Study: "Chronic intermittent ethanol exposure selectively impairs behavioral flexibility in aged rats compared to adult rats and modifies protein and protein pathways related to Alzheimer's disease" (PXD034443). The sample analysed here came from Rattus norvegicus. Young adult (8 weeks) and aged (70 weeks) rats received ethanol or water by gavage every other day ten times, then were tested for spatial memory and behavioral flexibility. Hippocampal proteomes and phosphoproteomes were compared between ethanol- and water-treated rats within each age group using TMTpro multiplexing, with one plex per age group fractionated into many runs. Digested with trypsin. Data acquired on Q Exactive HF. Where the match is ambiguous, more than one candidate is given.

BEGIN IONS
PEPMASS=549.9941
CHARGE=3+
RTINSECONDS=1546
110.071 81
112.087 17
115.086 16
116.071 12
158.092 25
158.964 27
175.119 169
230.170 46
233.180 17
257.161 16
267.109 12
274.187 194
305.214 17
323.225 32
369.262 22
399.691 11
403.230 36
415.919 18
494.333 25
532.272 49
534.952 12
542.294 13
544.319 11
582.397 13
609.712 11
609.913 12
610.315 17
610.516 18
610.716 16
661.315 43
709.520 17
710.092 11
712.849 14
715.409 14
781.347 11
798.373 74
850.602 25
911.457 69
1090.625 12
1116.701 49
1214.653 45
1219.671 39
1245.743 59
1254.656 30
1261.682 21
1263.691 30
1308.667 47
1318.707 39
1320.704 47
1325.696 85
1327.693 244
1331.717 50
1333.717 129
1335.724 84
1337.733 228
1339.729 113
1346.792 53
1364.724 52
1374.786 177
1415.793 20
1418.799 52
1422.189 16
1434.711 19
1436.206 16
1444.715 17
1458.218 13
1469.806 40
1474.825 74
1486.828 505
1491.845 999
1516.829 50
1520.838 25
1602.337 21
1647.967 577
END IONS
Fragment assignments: 175.119 (y1 +R) | 274.187 (y2 +V) | 403.230 (y3 +E) | 532.272 (y4 +E) | 661.315 (y5 +E) | 798.373 (y6 +H) | 399.691 (y6++) | 911.457 (y7 +I) | 369.262 (b1++ +(tmtpro)-K(tmtpro)) | 850.602 (b2 +I) | 494.333 (b3++ +H) | 1116.701 (b4 +E) | 1245.743 (b5 +E) | 1374.786 (b6 +E) | 158.092 (y1-NH3) | 257.161 (y2-NH3) | 781.347 (y6-NH3) | 709.520 (a1) | 1346.792 (a6) | 544.319 (precursor-NH3+++) | 1647.967 (precursor) | 110.071 (immonium H) | 112.087 (immonium R-NH3) | 305.214 (whole tag)
Match: (tmtpro)-K(tmtpro)IHEEEVR
Certainty: 99%
Mass error: +0.2 ppm
Cleavages seen: 7 of 7
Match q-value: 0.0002
Species: Rattus norvegicus
Measured neutral mass: 1646.960 Da
Order taken from the database: none